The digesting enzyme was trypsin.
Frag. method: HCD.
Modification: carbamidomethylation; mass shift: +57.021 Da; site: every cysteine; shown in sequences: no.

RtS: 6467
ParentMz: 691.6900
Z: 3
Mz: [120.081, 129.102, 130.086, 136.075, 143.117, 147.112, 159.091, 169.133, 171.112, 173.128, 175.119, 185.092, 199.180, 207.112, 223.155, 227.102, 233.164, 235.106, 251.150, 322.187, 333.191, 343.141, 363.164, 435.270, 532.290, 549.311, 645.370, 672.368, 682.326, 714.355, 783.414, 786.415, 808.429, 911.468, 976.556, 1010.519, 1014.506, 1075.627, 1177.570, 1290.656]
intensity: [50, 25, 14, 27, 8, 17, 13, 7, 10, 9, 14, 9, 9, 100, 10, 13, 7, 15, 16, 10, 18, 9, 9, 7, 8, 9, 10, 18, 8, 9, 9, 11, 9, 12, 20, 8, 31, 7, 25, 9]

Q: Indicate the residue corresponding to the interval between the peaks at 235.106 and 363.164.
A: Observed difference: 128.058. Matching residue: glutamine (Q). Residue mass: 128.059.

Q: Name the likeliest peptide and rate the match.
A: SFQVALHIYPMNPEIWK, confident, 99%

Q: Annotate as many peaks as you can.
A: immonium F = 120.081, y1-H2O+ = 129.102, y1-NH3+ = 130.086, immonium Y = 136.075, int(VA-CO) = 143.117, y1+ = 147.112, immonium W = 159.091, int(VA) = 171.112, a2+ = 207.112, int(LH-CO) = 223.155, int(PE) = 227.102, b2+ = 235.106, int(LH) = 251.150, int(ALH) = 322.187, y2+ = 333.191, int(PMN) = 343.141, b3+ = 363.164, int(ALHI) = 435.270, y5+ = 672.368, y11++ = 714.355, b7+ = 783.414, y6+ = 786.415, y15-NH3++ = 911.468, y8+ = 1014.506, y9+ = 1177.570, y10+ = 1290.656

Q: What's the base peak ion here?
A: m/z 207.112: a2+, the first 2 residues (SF), charge 1+, minus CO.